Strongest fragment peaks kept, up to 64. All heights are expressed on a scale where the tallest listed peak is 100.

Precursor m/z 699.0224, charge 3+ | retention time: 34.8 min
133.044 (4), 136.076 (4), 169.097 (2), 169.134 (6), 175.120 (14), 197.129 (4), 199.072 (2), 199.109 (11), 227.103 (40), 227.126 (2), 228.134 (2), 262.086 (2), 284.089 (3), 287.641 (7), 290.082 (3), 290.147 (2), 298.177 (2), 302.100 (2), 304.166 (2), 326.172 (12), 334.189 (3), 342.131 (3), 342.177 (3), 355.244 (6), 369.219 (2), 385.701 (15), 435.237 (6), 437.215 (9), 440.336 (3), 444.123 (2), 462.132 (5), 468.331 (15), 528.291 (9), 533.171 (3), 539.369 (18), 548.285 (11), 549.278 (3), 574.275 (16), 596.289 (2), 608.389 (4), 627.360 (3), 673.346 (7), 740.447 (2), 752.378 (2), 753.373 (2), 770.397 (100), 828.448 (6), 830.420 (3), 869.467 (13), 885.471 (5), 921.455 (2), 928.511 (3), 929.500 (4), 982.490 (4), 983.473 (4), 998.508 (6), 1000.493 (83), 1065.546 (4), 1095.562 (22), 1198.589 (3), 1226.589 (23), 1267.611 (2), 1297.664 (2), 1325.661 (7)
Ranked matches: {"RVVIAC[Carbamidomethyl]EGDPEVPVHFDR": "99%"}
Modifications: carbamidomethylation on C6
Elemental formula: C91H143N27O28S
Monoisotopic mass: 2094.0317 Da
Explained intensity: 89%
Backbone bonds with an ion: 14 of 17
From protein: Ribonuclease 4 (Rnase4, Q9JJH1)
Organism: Mus musculus
Order not fixed by the main ion series: R1-V3, C6-E7
Assignments:
ion	m/z
imm C(cam)	133.04
VP-CO internal	169.13
y_1	175.12
VP internal	197.13
PE-CO internal	199.11
PE internal	227.10
C[Carbamidomethyl]E-CO internal	262.09
EGD-H2O internal	284.09
y_4++	287.64
C[Carbamidomethyl]E internal	290.08
y_2	290.15
EGD internal	302.10
PEV internal	326.17
PVH internal	334.19
DPE internal	342.13
b_3	355.24
y_6++	385.70
y_7++	435.24
y_3	437.22
a_4	440.34
C[Carbamidomethyl]EGD internal	462.13
b_4	468.33
b_5	539.37
y_9++	548.29
b_10++	549.28
y_4	574.28
PVHFD internal	596.29
y_5	673.35
y_6-NH3	753.37
y_6	770.40
b_7	828.45
y_7	869.47
b_8	885.47
b_9-H2O	982.49
b_9-NH3	983.47
y_8	998.51
b_9	1000.49
y_9	1095.56
a_11	1198.59
b_11	1226.59
y_11	1267.61
a_12	1297.66
b_12	1325.66

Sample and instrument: Organism: Mus musculus. Digestion: trypsin. Spectra were recorded on Q Exactive using HCD fragmentation.